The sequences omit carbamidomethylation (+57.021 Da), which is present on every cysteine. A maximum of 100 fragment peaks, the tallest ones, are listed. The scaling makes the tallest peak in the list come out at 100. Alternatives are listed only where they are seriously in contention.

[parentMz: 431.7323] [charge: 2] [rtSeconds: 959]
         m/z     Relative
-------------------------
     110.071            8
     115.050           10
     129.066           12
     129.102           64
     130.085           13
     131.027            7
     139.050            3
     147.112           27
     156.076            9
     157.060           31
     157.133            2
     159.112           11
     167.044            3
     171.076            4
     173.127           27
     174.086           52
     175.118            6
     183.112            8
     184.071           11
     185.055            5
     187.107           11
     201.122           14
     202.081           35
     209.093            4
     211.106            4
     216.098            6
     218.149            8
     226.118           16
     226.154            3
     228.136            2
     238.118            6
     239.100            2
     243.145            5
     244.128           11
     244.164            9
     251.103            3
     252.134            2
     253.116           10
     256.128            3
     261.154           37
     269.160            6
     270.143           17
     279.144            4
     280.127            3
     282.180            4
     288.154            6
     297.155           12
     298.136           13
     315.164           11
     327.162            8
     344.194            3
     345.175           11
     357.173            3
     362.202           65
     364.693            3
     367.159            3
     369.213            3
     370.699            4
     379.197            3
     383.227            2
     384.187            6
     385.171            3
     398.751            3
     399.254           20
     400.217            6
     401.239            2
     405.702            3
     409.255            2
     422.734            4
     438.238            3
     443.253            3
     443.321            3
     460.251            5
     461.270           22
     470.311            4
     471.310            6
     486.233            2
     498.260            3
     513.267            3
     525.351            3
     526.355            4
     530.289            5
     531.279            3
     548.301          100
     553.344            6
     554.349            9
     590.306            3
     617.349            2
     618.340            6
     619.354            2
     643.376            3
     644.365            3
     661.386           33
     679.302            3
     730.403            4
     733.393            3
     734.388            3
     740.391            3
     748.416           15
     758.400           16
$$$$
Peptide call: NSLSVTNK - 0.99
Mods: none
Elemental formula: C35H63N11O14
Monoisotopic mass: 861.4556 Da
Precursor mass error: -6.4 ppm
Intensity explained: 66%
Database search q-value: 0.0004
Observed mass: 861.450 Da
Stretches of unproven order: none
Interpreted peaks: y1-H2O = 129.10; y1-NH3 = 130.09; y1 = 147.11; int SV-CO = 159.11; int SL-CO = 173.13; a2 = 174.09; int SL-H2O = 183.11; b2-H2O = 184.07; b2-NH3 = 185.06; int SV = 187.11; int SL = 201.12; b2 = 202.08; int TN = 216.10; y2-H2O = 243.15; y2-NH3 = 244.13; y2 = 261.15; int SLS-H2O = 270.14; int SLS = 288.15; b3-H2O = 297.16; b3-NH3 = 298.14; b3 = 315.16; y3-H2O = 344.19; y3-NH3 = 345.18; y3 = 362.20; b4-H2O = 384.19; b4-NH3 = 385.17; int LSVT = 401.24; y4 = 461.27; y5-H2O = 530.29; y5-NH3 = 531.28; y5 = 548.30; y6-H2O = 643.38; y6-NH3 = 644.37; y6 = 661.39; y7-H2O = 730.40; y7 = 748.42

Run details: Proteolysis: trypsin. For these measurements the instrument was Orbitrap Exploris 480 and fragmentation was done by HCD.